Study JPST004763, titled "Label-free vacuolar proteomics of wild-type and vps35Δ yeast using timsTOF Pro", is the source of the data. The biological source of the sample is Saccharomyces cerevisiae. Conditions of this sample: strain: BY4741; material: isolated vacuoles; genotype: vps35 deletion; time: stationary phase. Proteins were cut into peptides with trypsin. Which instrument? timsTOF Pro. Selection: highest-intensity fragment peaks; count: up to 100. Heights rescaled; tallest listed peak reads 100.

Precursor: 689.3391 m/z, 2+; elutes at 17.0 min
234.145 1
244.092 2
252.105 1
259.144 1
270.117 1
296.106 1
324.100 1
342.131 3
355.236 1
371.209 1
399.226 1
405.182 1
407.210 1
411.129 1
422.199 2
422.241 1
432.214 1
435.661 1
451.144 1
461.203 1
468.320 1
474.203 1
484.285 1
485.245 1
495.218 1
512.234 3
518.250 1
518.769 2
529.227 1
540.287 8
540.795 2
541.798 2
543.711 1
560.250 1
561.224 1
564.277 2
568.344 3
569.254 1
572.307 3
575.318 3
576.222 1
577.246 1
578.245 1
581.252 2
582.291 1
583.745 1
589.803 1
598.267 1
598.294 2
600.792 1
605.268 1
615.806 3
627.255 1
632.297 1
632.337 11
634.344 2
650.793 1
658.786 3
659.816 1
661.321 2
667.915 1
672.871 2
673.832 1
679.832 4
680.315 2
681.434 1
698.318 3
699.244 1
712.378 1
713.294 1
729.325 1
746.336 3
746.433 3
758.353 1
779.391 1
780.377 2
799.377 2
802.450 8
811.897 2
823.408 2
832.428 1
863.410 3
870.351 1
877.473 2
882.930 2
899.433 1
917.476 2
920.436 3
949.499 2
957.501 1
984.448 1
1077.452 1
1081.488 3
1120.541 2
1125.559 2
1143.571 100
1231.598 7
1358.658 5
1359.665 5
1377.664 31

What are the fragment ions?
575.318 = y5+, 632.337 = y6+, 802.450 = y8+, 917.476 = y9+, 1143.571 = y11+, 615.806 = y12++, 461.203 = b4+, 746.336 = b7+, 568.344 = y6-CH4SO+, 681.434 = y7-CH4SO+, 1125.559 = y11-H2O+, 1377.664 = p+, 342.131 = internal-PED, 512.234 = internal-PEDGL, 569.254 = internal-PEDGLG

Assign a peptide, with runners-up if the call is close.
#1 FSPEDGLGPLM[+15.9949]AK: almost certain

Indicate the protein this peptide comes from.
Actin-related protein 7 (ARP7, Q12406), residues 323 to 335.

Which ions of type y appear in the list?
y5, y6, y8, y9, y11 and y12.